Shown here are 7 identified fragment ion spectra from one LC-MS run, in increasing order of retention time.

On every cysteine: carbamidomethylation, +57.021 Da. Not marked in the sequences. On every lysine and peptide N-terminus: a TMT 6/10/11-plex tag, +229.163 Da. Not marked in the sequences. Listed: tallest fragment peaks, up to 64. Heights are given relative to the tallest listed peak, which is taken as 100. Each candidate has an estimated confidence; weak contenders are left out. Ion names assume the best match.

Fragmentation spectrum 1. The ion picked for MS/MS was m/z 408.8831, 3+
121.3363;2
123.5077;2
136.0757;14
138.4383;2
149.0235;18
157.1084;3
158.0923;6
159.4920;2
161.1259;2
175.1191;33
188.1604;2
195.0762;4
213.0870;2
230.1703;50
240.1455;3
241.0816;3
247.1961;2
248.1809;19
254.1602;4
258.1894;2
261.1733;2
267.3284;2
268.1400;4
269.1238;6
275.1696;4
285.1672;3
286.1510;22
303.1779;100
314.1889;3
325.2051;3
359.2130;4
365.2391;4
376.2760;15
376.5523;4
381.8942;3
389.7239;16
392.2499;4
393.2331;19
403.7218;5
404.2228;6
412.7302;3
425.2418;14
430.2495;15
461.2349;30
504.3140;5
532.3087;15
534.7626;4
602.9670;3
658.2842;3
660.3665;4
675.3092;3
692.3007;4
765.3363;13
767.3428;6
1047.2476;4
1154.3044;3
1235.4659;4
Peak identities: 175.1191 (y1 +R) | 303.1779 (y2 +Q) | 675.3092 (y5 +QED) | 393.2331 (b1 +Y) | 275.1696 (b2²⁺ +R) | 403.7218 (b4²⁺ +QE) | 461.2349 (b5²⁺ +D) | 157.1084 (y1-H2O) | 158.0923 (y1-NH3) | 285.1672 (y2-H2O) | 286.1510 (y2-NH3) | 658.2842 (y5-NH3) | 532.3087 (b2-NH3) | 660.3665 (b3-NH3) | 365.2391 (a1) | 136.0757 (Imm-Y) | 230.1703 (whole tag) | 404.2228 (b4²⁺ iso1)
Likeliest peptide: YRQEDQR as its M+1 isotope (0.98)
Chemical formula: C48[13C]4H83N16[15N]O17; Theoretical neutral mass: 1222.6257 Da; Explained intensity: 60%; Bond coverage: 5 of 6; Species: Homo sapiens

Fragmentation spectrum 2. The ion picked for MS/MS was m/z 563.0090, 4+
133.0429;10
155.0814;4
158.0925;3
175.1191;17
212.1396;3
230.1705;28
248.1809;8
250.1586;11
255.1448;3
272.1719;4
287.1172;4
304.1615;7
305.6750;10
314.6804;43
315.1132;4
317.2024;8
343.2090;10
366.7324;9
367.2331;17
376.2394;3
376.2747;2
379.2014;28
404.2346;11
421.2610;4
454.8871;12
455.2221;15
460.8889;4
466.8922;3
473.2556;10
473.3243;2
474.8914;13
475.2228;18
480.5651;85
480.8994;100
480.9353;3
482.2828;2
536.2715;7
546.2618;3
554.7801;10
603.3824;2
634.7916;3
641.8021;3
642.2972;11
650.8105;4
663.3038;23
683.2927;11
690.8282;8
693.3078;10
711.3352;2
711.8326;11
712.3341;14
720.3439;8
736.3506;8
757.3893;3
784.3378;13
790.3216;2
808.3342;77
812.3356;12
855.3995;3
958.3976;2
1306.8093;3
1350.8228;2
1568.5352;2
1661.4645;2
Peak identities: 175.1191 (y1 +R) | 272.1719 (y2 +P) | 343.2090 (y3 +A) | 250.1586 (y4²⁺ +R) | 314.6804 (y5²⁺ +E) | 757.3893 (y6 +E) | 379.2014 (y6²⁺) | 720.3439 (y12²⁺) | 480.5651 (y12³⁺) | 317.2024 (b1 +S) | 404.2346 (b2 +S) | 693.3078 (b4 +CE) | 808.3342 (b5 +D) | 158.0925 (y1-NH3) | 255.1448 (y2-NH3) | 482.2828 (y4-NH3) | 305.6750 (y5-H2O²⁺) | 855.3995 (y7-NH3) | 554.7801 (y9-NH3²⁺) | 634.7916 (y10-NH3²⁺) | 663.3038 (y11-NH3²⁺) | 711.3352 (y12-H2O²⁺) | 711.8326 (y12-NH3²⁺) | 790.3216 (b5-H2O) | 376.2394 (a2) | 536.2715 (a3) | 155.0814 (int PG) | 315.1132 (int PGC) | 683.2927 (int PGCPRD) | 133.0429 (Imm-C(cam)) | 230.1705 (whole tag) | 480.8994 (y12³⁺ iso1) | 712.3341 (y12-NH3²⁺ iso1)
Likeliest peptide: SSCEDPGCPRDEERAPR as its M+2 isotope (0.99)
Chemical formula: C85[13C]4H144N29[15N]O34S2; Theoretical neutral mass: 2246.0007 Da; Explained intensity: 73%; Bond coverage: 10 of 16; Species: Homo sapiens

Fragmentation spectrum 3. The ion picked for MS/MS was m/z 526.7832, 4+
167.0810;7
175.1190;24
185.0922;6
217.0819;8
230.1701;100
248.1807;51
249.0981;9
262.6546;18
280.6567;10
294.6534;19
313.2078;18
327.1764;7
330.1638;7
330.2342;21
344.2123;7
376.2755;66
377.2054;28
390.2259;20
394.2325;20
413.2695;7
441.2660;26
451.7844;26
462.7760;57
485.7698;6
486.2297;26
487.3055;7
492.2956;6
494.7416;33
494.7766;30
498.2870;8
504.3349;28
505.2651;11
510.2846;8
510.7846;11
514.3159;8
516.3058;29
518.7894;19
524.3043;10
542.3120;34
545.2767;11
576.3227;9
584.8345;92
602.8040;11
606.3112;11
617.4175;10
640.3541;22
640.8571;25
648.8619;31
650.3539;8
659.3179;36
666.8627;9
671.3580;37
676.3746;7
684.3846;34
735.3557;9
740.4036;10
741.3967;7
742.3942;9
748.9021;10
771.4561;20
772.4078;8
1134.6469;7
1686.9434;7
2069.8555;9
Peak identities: 376.2755 (y1 +K) | 504.3349 (y2 +Q) | 617.4175 (y3 +L) | 451.7844 (y5²⁺ +RE) | 516.3058 (y6²⁺ +E) | 584.8345 (y7²⁺ +H) | 390.2259 (y7³⁺) | 648.8619 (y8²⁺ +Q) | 684.3846 (y9²⁺ +A) | 748.9021 (y10²⁺ +E) | 377.2054 (b1 +M[Oxidation]) | 505.2651 (b2 +Q) | 606.3112 (b3 +T) | 735.3557 (b4 +E) | 487.3055 (y2-NH3) | 576.3227 (y7-NH3²⁺) | 640.3541 (y8-NH3²⁺) | 441.2660 (b2-CH4SO) | 542.3120 (b3-CH4SO) | 671.3580 (b4-CH4SO) | 742.3942 (b5-CH4SO) | 510.2846 (p-CH4SO⁴⁺) | 230.1701 (whole tag) | 640.8571 (y8-NH3²⁺ iso1)
Likeliest peptide: M[Oxidation]QTEAQHERELQK as its M+2 isotope (0.99)
Chemical formula: C82[13C]8H150N24[15N]2O29S; Theoretical neutral mass: 2101.0992 Da; Explained intensity: 53%; Bond coverage: 11 of 12; Species: Homo sapiens

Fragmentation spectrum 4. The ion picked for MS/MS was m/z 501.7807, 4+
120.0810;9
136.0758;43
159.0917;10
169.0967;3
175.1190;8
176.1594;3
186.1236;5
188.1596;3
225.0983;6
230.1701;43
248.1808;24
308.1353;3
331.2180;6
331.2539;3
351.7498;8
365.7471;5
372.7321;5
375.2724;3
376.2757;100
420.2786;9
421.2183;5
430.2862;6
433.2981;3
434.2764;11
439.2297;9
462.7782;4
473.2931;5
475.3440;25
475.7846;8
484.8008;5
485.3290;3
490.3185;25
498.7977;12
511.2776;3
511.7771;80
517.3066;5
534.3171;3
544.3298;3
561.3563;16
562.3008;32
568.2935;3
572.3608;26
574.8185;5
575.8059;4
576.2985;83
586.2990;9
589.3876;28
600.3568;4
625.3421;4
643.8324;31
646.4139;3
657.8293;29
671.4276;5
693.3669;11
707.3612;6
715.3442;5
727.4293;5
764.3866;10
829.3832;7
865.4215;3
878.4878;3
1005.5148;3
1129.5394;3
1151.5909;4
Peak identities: 376.2757 (y1 +K) | 475.3440 (y2 +V) | 589.3876 (y3 +N) | 331.2180 (b1 +T) | 430.2862 (b2 +V) | 372.7321 (b5²⁺ +ASR) | 511.7771 (b7²⁺ +YD) | 1151.5909 (b8 +E) | 576.2985 (b8²⁺) | 657.8293 (b9²⁺ +Y) | 707.3612 (b10²⁺ +V) | 764.3866 (b11²⁺ +N) | 572.3608 (y3-NH3) | 671.4276 (y4-NH3) | 727.4293 (b5-NH3) | 1005.5148 (b7-NH3) | 136.0758 (Imm-Y) | 230.1701 (whole tag)
Likeliest peptide: TVASRYDEYVNVK as its M+2 isotope (0.99)
Chemical formula: C84[13C]8H146N20[15N]2O27; Theoretical neutral mass: 2001.0937 Da; Explained intensity: 60%; Bond coverage: 9 of 12; Species: Homo sapiens

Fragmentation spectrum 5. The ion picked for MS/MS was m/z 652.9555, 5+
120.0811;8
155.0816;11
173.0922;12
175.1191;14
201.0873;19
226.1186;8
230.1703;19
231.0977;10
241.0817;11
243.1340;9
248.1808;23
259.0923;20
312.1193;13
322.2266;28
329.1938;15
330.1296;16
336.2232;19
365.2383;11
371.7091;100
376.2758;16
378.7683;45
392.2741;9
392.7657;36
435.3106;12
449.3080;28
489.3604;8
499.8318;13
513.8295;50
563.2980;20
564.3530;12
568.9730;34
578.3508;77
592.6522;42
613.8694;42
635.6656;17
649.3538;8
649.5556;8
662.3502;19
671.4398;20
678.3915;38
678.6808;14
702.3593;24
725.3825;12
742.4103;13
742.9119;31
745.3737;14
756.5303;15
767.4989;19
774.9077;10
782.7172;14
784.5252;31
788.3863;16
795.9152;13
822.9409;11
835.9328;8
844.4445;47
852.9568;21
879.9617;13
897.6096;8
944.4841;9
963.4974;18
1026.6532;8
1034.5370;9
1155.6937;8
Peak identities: 175.1191 (y1 +R) | 329.1938 (y3 +GP) | 742.4103 (y6 +AWR) | 371.7091 (y6²⁺) | 662.3502 (y11²⁺) | 852.9568 (y15²⁺) | 568.9730 (y15³⁺) | 592.6522 (y16³⁺ +A) | 635.6656 (y17³⁺ +E) | 678.6808 (y18³⁺ +E) | 702.3593 (y19³⁺ +A) | 745.3737 (y20³⁺ +E) | 788.3863 (y21³⁺ +E) | 671.4398 (b4) | 336.2232 (b4²⁺) | 784.5252 (b5 +I) | 392.7657 (b5²⁺) | 897.6096 (b6 +I) | 449.3080 (b6²⁺) | 1026.6532 (b7 +E) | 513.8295 (b7²⁺) | 1155.6937 (b8 +E) | 578.3508 (b8²⁺) | 613.8694 (b9²⁺ +A) | 678.3915 (b10²⁺ +E) | 742.9119 (b11²⁺ +E) | 725.3825 (y6-NH3) | 795.9152 (y14-NH3²⁺) | 844.4445 (y15-NH3²⁺) | 879.9617 (y16-NH3²⁺) | 944.4841 (y17-NH3²⁺) | 767.4989 (b5-NH3) | 756.5303 (a5) | 649.3538 (p-NH3⁵⁺) | 155.0816 (int PG) | 173.0922 (int TA) | 201.0873 (int EA) | 226.1186 (int PQ) | 231.0977 (int EE-CO) | 241.0817 (int EE-H2O) | 243.1340 (int IE) | 259.0923 (int EE) | 312.1193 (int EEA-H2O) | 330.1296 (int EEA) | 230.1703 (whole tag) | 649.5556 (p-NH3⁵⁺ iso1)
Likeliest peptide: RLTAIIEEAEEAPGARPQLQDAWRGPR as its M+1 isotope (0.99)
Chemical formula: C139[13C]4H232N43[15N]O43; Theoretical neutral mass: 3258.7424 Da; Explained intensity: 79%; Bond coverage: 13 of 26; Species: Homo sapiens

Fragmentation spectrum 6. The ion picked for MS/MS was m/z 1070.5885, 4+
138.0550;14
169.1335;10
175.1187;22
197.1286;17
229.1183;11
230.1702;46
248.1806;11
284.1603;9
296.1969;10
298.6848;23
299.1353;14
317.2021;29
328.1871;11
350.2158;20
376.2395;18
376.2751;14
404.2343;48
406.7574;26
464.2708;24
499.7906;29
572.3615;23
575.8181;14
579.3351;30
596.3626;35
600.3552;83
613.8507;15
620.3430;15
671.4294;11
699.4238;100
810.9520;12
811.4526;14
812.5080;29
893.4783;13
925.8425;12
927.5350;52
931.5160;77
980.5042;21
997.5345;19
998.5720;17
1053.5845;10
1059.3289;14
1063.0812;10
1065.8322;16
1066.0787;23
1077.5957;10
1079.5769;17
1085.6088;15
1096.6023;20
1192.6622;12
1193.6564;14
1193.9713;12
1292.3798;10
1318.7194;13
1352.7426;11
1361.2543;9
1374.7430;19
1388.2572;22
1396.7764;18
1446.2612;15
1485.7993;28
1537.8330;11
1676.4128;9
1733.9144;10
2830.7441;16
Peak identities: 175.1187 (y1 +R) | 596.3626 (y5) | 298.6848 (y5²⁺) | 997.5345 (y8 +SWQ) | 1096.6023 (y9 +V) | 810.9520 (y14²⁺) | 1077.5957 (y19²⁺) | 1361.2543 (y24²⁺) | 1396.7764 (y25²⁺ +A) | 931.5160 (y25³⁺) | 317.2021 (b1 +S) | 404.2343 (b2 +S) | 600.3552 (b4 +PV) | 699.4238 (b5 +V) | 812.5080 (b6 +I) | 927.5350 (b7 +D) | 998.5720 (b8 +A) | 1085.6088 (b9 +S) | 1485.7993 (b13) | 1192.6622 (b21²⁺) | 579.3351 (y5-NH3) | 893.4783 (y7-NH3) | 980.5042 (y8-NH3) | 1079.5769 (y9-NH3) | 1388.2572 (y25-NH3²⁺) | 1537.8330 (y28-NH3²⁺) | 376.2395 (a2) | 572.3615 (a4) | 671.4294 (a5) | 1065.8322 (p-NH3⁴⁺) | 169.1335 (int PV-CO) | 197.1286 (int PV) | 229.1183 (int ID) | 284.1603 (int SPV) | 296.1969 (int PVV) | 299.1353 (int PSN) | 328.1871 (int VID) | 230.1702 (whole tag) | 811.4526 (y14²⁺ iso1) | 1066.0787 (p-NH3⁴⁺ iso1)
Likeliest peptide: SSPVVIDASTAIDAPSNLRFLATTPNSLLVSWQPPRAR as its M+2 isotope (0.85); else anything else (0.15)
Chemical formula: C188[13C]4H311N52[15N]O57; Theoretical neutral mass: 4276.3171 Da; Explained intensity: 74%; Bond coverage: 17 of 37; Species: Homo sapiens

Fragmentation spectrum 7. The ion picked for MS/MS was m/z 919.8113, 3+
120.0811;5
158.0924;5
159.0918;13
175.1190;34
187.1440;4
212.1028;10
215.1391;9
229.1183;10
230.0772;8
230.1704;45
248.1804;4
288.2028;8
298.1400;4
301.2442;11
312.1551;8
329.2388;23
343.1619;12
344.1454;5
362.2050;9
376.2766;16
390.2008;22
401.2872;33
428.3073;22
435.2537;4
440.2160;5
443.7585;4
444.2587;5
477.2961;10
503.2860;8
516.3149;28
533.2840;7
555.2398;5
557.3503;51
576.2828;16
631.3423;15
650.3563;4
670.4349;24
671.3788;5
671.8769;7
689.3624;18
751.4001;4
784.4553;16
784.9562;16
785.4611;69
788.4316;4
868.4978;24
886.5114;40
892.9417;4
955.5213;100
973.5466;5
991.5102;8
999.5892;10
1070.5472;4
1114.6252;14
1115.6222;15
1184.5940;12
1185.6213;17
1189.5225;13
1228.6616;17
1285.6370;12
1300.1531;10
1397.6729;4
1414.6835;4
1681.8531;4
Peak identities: 175.1190 (y1 +R) | 288.2028 (y2 +L) | 401.2872 (y3 +L) | 516.3149 (y4 +D) | 631.3423 (y5 +D) | 955.5213 (y8 +PNL) | 1070.5472 (y9 +D) | 1184.5940 (y10 +N) | 1285.6370 (y11 +T) | 1414.6835 (y12 +E) | 329.2388 (b1 +V) | 428.3073 (b2 +V) | 557.3503 (b3 +E) | 670.4349 (b4 +L) | 785.4611 (b5 +D) | 886.5114 (b6 +T) | 999.5892 (b7 +L) | 1114.6252 (b8 +D) | 1228.6616 (b9 +N) | 158.0924 (y1-NH3) | 868.4978 (b6-H2O) | 301.2442 (a1) | 187.1440 (int TL-CO) | 212.1028 (int PN) | 215.1391 (int TL) | 229.1183 (int VE) | 230.0772 (int DN) | 343.1619 (int LDN) | 344.1454 (int LDD) | 440.2160 (int DPNL) | 555.2398 (int PNLDD) | 230.1704 (whole tag) | 1115.6222 (b8 iso1)
Likeliest peptide: VVELDTLDNLETNDPNLDDLLR as its M+2 isotope (0.99)
Chemical formula: C115[13C]4H196N29[15N]O44; Theoretical neutral mass: 2754.4126 Da; Explained intensity: 71%; Bond coverage: 19 of 21; Species: Homo sapiens

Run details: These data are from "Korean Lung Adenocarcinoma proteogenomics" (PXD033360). Organism of origin: Homo sapiens. The sample: material: lung tissue; clinical group: never-smoker lung adenocarcinoma without EGFR or ALK alteration; extract: tryptic peptides, high-pH reversed-phase fraction, global proteome; fraction: 19. Protein digestion was performed with trypsin. Mass spectrometer Q Exactive, fragmentation HCD.